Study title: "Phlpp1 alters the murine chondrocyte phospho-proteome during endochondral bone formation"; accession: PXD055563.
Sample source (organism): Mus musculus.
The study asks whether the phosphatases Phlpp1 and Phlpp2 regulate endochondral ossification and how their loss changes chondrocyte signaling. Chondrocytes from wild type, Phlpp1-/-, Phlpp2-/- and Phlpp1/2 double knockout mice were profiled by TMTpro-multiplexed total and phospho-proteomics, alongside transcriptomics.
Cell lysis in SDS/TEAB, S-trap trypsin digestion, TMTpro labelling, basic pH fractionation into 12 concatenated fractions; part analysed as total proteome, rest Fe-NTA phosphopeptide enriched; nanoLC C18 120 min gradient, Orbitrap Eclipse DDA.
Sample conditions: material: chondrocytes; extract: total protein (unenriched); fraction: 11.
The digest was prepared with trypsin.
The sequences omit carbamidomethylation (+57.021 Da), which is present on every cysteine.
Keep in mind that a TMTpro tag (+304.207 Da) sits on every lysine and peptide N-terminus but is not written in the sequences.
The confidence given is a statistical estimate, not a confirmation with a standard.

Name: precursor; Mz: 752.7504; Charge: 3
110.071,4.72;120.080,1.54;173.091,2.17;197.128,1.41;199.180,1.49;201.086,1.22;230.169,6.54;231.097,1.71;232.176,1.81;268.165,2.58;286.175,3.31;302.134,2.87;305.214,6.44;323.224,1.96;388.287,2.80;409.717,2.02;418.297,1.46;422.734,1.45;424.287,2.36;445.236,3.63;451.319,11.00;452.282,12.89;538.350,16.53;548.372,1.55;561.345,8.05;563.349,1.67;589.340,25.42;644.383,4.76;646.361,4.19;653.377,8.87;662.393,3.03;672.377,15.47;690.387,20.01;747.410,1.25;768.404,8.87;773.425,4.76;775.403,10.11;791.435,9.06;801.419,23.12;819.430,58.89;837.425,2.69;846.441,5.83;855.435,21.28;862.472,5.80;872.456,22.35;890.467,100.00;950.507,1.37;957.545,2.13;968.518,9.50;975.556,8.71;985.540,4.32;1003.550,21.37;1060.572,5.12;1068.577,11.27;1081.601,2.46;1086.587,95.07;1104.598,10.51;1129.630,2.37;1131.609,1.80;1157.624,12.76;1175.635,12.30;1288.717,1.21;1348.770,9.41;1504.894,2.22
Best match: FHTEALTALLSDDSK
Est. probability: 99%
Lower-ranked matches: none found
Elemental formula: C88[13C]14H164N20[15N]4O32
Calculated monoisotopic mass: 2255.2295 Da
Precursor mass error: -0.0 ppm
Source protein: Eukaryotic peptide chain release factor subunit 1 (Etf1, Q8BWY3)
Position in protein: 131-145
Species: Mus musculus
Measured neutral mass: 2255.229 Da
Annotated peaks:
451.319,y1+
538.350,y2+
653.377,y3+
768.404,y4+
855.435,y5+
968.518,y6+
1081.601,y7+
452.282,b1+
589.340,b2+
690.387,b3+
819.430,b4+
890.467,b5+
1003.550,b6+
1104.598,b7+
1175.635,b8+
1288.717,b9+
837.425,y5-H2O+
950.507,y6-H2O+
1348.770,y10-H2O+
672.377,b3-H2O+
801.419,b4-H2O+
872.456,b5-H2O+
985.540,b6-H2O+
1086.587,b7-H2O+
1157.624,b8-H2O+
424.287,a1+
561.345,a2+
662.393,a3+
791.435,a4+
862.472,a5+
975.556,a6+
173.091,internal-TA
201.086,internal-EA
231.097,internal-TE
268.165,internal-ALT-H2O
286.175,internal-ALT
302.134,internal-TEA
110.071,imm(H)
120.080,imm(F)
305.214,tag ion